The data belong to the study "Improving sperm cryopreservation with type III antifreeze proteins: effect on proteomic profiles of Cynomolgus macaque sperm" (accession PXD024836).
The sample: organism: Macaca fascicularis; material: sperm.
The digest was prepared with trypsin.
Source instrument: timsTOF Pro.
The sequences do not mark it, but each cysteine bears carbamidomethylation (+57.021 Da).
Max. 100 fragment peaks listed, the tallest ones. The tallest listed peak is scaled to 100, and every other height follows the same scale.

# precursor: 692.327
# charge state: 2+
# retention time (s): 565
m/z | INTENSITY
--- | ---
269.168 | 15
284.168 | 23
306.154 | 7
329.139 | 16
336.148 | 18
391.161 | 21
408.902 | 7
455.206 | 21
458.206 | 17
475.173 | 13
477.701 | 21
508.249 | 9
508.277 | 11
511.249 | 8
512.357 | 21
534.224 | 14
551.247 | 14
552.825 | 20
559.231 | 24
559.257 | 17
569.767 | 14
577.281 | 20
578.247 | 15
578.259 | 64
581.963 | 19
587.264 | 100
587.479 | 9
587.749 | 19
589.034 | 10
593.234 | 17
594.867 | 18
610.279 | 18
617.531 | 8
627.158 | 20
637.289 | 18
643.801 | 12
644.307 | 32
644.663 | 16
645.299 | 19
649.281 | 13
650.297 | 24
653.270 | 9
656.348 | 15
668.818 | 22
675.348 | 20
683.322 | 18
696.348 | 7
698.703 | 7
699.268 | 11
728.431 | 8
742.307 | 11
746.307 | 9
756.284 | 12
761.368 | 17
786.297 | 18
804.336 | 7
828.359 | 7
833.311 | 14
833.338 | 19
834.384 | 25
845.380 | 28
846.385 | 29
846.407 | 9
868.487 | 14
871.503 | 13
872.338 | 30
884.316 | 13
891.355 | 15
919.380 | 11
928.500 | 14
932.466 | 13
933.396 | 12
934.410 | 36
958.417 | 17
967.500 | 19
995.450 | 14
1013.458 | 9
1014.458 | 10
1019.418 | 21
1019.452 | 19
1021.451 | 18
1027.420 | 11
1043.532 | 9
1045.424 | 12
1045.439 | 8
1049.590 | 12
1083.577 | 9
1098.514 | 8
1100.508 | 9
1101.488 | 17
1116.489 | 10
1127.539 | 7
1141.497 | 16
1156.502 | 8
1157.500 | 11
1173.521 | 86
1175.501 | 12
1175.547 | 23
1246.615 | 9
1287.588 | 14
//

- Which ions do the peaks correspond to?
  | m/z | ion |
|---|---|
| 284.17 | y2 |
| 329.14 | internal-GPSS |
| 458.21 | y8-NH3 2+ |
| 508.25 | y4 |
| 577.28 | y5-H2O |
| 578.26 | y5-NH3 |
| 587.26 | y11 2+ |
| 610.28 | b12-H2O 2+ |
| 643.80 | y12 2+ |
| 683.32 | precursor-H2O 2+ |
| 828.36 | y7-NH3 |
| 845.38 | y7 |
| 846.39 | y7 M+1 |
| 995.45 | b10-H2O |
| 1013.46 | b10 |
| 1014.46 | b10 M+1 |
| 1019.45 | y9 |
| 1098.51 | y10-H2O |
| 1100.51 | b11 |
| 1116.49 | y10 |
| 1156.50 | y11-NH3 |
| 1157.50 | y11-NH3 M+1 |
| 1173.52 | y11 |

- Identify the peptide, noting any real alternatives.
  PIGPSSSYSHSHK
Confidence: almost certain, 99%

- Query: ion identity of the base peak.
  The peak at m/z 587.264 is the ion y11 2+, which here means the last 11 residues (GPSSSYSHSHK), charge 2+.

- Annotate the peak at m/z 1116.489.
  That's y10 at m/z 1116.489, in other words the last 10 residues (PSSSYSHSHK), charge 1+.